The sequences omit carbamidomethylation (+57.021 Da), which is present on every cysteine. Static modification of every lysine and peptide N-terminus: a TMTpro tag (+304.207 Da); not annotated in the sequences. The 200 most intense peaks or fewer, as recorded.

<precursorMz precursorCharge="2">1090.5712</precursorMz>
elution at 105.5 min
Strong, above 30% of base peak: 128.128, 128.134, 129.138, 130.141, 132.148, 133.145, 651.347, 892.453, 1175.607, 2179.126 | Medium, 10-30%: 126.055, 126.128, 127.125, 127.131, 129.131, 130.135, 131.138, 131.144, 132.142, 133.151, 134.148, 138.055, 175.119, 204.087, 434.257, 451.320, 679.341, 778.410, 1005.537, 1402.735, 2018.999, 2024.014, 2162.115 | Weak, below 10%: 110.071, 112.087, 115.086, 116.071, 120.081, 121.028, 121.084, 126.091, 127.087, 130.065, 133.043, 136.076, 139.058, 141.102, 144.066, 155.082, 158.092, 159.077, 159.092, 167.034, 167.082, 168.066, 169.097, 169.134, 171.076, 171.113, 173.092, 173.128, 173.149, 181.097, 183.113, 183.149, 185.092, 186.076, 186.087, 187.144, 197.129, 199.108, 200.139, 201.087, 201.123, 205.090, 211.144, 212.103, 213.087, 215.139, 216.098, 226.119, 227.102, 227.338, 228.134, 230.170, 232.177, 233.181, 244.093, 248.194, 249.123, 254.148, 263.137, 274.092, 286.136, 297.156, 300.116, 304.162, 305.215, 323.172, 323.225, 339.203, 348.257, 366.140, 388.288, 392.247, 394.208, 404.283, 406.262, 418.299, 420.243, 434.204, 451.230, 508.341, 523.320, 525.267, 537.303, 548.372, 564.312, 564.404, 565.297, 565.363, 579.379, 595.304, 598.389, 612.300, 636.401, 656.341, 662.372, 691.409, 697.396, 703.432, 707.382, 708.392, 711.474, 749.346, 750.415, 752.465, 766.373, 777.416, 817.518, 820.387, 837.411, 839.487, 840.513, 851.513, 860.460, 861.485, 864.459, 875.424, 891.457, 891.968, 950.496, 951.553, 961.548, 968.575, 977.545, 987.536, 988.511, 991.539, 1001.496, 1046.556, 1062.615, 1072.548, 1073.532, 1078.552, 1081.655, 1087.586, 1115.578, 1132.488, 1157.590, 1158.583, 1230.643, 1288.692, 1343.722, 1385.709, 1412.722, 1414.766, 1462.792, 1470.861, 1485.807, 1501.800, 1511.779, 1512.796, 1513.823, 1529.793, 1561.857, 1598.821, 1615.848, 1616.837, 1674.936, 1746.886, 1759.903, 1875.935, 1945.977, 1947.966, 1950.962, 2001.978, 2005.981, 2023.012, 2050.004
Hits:
1. EMNVNIPQLADSLFER	almost certain, 99%
Chemical formula: C89[13C]7H155N23[15N]2O30S | Calculated monoisotopic mass: 2179.1268 Da | Error: +0.5 ppm | Bond coverage: 15 of 15 | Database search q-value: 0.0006 | Species: Rattus norvegicus | Order not shown by the fragments: none
Peaks accounted for: imm. R-NH3 (112.09), imm. F (120.08), imm. F M+1 (121.08), reporter (126.13), reporter (127.13), reporter (127.13), reporter (128.13), reporter (128.13), reporter (129.13), reporter (129.14), reporter (130.14), reporter (130.14), reporter (131.14), reporter (131.14), reporter (132.14), reporter (132.15), reporter (133.15), reporter (133.15), reporter (134.15), y1-NH3 (158.09), y1 (175.12), y2 (304.16), intact tag (305.22), int(IPQ) (339.20), a1 (406.26), y3-NH3 (434.20), b1 (434.26), y3 (451.23), int(PQLAD) (525.27), a2 (537.30), y4 (564.31), b2 (565.30), int(PQLADS) (612.30), y5 (651.35), b3 (679.34), y6-NH3 (749.35), a4 (750.42), y6 (766.37), b4 (778.41), y7-NH3 (820.39), y7 (837.41), a5 (864.46), b5-NH3 (875.42), b5 (892.45), y8 (950.50), a6 (977.55), b6-NH3 (988.51), b6 (1005.54), y9 (1078.55), y10-H2O (1157.59), y10-NH3 (1158.58), y10 (1175.61), b8 (1230.64), y11 (1288.69), b9 (1343.72), y12-NH3 (1385.71), y12 (1402.74), b10 (1414.77), y13 (1501.80), b11-H2O (1511.78), b11 (1529.79), b12-H2O (1598.82), y14 (1615.85), y15 (1746.89)

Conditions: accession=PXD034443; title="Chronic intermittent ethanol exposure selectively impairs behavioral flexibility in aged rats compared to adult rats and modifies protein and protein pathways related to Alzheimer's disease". The sample was obtained from Rattus norvegicus. Sample conditions: material: hippocampus; time: young adult (8 weeks old at start); tmt mix: ethanol gavage and water gavage rats; fraction: 3. Protease for the digest: trypsin. These spectra were measured on Q Exactive HF.